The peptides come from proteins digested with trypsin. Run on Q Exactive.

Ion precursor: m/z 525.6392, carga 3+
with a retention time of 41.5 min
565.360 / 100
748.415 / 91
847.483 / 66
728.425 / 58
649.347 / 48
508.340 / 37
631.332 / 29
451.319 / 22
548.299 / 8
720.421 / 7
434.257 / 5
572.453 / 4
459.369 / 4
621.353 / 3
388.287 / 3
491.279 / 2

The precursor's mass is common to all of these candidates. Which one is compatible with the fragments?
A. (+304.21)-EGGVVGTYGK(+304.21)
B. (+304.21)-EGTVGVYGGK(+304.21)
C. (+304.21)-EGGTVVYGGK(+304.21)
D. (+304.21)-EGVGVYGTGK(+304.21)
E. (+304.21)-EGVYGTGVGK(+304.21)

Answer: C
b and y ions matched in the spectrum: 5 for A, 8 for B, 10 for C, 4 for D and 4 for E.

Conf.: very strong, 99%
Identified fragments: {"b1": 434.257, "y1": 451.319, "b2": 491.279, "y2": 508.340, "b3": 548.299, "y3": 565.360, "a4": 621.353, "b4-H2O": 631.332, "b4": 649.347, "a5": 720.421, "y4": 728.425, "b5": 748.415, "b6": 847.483}